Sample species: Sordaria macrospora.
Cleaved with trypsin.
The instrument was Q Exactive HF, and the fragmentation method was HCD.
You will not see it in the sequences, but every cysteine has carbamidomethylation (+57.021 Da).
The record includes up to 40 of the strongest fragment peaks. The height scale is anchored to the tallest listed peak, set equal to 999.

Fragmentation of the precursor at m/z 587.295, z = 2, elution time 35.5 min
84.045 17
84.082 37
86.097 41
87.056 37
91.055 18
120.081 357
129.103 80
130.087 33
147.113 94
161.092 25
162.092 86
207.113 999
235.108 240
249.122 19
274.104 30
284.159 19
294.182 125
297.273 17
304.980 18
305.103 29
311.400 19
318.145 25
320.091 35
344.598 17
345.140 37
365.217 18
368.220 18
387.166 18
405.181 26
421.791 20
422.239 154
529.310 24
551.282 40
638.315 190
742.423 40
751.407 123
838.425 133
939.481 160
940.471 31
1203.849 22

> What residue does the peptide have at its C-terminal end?
Lysine (K).

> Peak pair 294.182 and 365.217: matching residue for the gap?
The gap is 71.035, which matches alanine (A), residue mass 71.037.

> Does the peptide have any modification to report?
No, none to report.

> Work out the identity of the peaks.
147.113 is y1 +K, 294.182 is y2 +F, 365.217 is y3 +A, 422.239 is y4 +G, 551.282 is y5 +E, 638.315 is y6 +S, 751.407 is y7 +L, 838.425 is y8 +S, 939.481 is y9 +T, 235.108 is b2 +SF, 129.103 is y1-18, 130.087 is y1-17, 318.145 is b3-18, 405.181 is b4-18, 207.113 is a2, 249.122 is internal FT, 274.104 is internal SEG, 345.140 is internal SEGA, 84.045 is imm E-18, 84.082 is imm K-17, 86.097 is imm L/I, 120.081 is imm F

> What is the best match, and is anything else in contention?
SFTSLSEGAFK
Conf.: 0.99

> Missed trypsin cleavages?
Missed sites: 0.